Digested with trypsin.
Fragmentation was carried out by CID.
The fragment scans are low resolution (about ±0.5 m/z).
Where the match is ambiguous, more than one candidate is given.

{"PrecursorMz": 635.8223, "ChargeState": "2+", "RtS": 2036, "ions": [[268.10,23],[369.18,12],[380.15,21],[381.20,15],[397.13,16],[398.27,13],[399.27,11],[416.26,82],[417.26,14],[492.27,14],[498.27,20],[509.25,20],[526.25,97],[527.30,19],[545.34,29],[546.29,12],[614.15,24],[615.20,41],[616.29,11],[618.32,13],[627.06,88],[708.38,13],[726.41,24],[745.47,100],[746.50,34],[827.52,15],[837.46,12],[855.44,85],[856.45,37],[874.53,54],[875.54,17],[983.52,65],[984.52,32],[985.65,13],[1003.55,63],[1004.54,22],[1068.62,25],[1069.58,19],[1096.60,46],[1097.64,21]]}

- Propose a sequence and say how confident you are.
  (pyro)-QREEISEQIR
Estimated probability: 0.99

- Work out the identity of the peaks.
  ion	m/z
y6	745.47
b4	526.25
precursor-H2O 2+	627.06
b7	855.44
y3	416.26
b8	983.52
y8	1003.55
y7	874.53
b9	1096.60
b7 iso1	856.45
y6 iso1	746.50
b8 iso1	984.52
y4	545.34
a9	1068.62
b6	726.41
b2	268.10
y8 iso1	1004.54
b9 iso1	1097.64
b3-NH3	380.15
a4	498.27
b4-NH3	509.25
y7 iso1	875.54
b3	397.13
b8 2+	492.27
y3 iso1	417.26
b6-H2O	708.38
a3	369.18
y4 iso1	546.29
b7-H2O	837.46

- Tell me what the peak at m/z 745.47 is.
  The identity of the m/z 745.47 peak is y6: the last 6 residues (ISEQIR), charge 1+.

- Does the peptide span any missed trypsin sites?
  No cut occurred after R2, so the count is 1.

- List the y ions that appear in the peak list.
  y3, y4, y6, y7 and y8.